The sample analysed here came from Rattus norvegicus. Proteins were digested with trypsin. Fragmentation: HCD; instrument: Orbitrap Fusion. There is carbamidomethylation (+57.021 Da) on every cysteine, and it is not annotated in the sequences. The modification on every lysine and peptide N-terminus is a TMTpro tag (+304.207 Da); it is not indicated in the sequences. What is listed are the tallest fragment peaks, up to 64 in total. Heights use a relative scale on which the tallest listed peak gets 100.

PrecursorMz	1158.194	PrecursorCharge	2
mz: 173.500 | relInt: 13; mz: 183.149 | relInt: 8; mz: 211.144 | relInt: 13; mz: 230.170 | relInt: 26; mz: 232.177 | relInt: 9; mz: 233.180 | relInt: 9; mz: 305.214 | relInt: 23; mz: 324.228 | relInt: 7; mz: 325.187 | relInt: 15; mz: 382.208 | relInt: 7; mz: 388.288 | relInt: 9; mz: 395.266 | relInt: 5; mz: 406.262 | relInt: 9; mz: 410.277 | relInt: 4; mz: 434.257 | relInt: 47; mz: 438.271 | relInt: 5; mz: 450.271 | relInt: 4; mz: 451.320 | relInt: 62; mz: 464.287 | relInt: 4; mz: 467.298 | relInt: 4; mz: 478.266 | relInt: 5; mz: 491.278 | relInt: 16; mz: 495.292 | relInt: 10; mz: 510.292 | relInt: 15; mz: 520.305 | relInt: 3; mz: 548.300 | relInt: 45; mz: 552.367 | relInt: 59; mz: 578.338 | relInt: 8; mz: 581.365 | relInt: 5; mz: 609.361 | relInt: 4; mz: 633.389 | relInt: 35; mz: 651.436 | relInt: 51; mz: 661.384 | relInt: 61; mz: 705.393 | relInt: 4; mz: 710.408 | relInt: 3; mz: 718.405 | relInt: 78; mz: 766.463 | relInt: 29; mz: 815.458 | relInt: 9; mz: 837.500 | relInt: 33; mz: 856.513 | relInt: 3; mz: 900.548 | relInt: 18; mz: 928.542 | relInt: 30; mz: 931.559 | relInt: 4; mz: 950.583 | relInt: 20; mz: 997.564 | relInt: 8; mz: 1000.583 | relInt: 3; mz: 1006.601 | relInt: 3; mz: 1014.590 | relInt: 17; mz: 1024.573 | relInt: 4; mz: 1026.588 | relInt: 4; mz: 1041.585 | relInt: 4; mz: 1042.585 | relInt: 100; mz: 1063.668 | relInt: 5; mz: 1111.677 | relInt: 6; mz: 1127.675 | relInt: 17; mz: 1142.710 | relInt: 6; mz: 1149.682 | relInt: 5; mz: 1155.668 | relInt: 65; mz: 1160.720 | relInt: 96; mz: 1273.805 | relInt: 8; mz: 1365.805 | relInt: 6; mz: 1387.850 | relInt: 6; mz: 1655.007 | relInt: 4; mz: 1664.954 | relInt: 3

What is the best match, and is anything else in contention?
1. EGGLGPLNIPLLADVTK (99%)

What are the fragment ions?
y1 451.320; y2 552.367; y3 651.436; y4 766.463; y5 837.500; y6 950.583; y7 1063.668; y8 1160.720; y9 1273.805; y10 1387.850; y13 1655.007; b1 434.257; b2 491.278; b3 548.300; b4 661.384; b5 718.405; b6 815.458; b7 928.542; b8 1042.585; b9 1155.668; b11 1365.805; b14 1664.954; y8-H2O 1142.710; b8-H2O 1024.573; a1 406.262; a3 520.305; a4 633.389; a7 900.548; a8 1014.590; a9 1127.675; p-NH3++ 1149.682; int. PL-CO 183.149; int. PL 211.144; int. IPL 324.228; int. PLN 325.187; int. GPLN 382.208; int. PLLA 395.266; int. PLNI 438.271; int. PLLAD 510.292; int. PLLADV 609.361; tag ion 305.214